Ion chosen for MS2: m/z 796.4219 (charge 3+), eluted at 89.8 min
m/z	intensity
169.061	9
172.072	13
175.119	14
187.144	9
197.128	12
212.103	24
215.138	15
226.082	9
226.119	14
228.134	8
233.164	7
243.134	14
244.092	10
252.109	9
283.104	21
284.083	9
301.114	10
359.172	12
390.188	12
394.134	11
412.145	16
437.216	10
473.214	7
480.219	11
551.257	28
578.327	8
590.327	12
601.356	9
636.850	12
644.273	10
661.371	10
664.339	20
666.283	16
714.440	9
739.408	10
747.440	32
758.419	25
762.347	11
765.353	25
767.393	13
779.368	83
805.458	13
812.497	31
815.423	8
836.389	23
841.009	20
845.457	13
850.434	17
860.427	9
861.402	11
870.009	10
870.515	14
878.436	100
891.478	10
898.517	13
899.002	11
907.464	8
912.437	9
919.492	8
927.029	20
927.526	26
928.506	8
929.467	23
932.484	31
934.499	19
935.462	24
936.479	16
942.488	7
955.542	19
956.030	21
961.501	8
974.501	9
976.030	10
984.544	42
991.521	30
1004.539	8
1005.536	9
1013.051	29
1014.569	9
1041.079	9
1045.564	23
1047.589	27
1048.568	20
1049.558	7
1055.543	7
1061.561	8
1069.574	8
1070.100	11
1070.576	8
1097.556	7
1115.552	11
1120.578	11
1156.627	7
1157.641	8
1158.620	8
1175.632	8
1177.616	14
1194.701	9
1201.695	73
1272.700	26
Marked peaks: 578.327 y5, 805.458 y7, 934.499 y8, 1047.589 y9, 1175.632 y10, 1272.700 y11, 636.850 y11++, 815.423 b7, 929.467 b8, 1115.552 b9, 1157.641 y10-H2O, 1158.620 y10-NH3, 912.437 b8-NH3, 1097.556 b9-H2O
Rank 1: KVNE[+57.0215]SSLNWPQLENIGNFIK (prob. 20%); else K[+57.0215]VNESSLNWPQLENIGNFIK (prob. 10%); else [+57.0215]-KVNESSLNWPQLENIGNFIK (prob. 5%)
These differ only in where the modification sits.

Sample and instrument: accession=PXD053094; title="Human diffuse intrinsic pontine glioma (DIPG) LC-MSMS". Source organism: Homo sapiens. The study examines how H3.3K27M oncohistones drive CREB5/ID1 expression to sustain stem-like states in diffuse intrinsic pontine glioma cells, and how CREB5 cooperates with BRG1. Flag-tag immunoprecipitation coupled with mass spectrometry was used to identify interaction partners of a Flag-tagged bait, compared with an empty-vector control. Sample details: material: anti-Flag immunoprecipitate from whole-cell lysate; extract: Flag affinity pull-down, SDS-PAGE gel bands. Digestion: trypsin. Fragmentation was carried out by HCD, with Q Exactive HF as the instrument.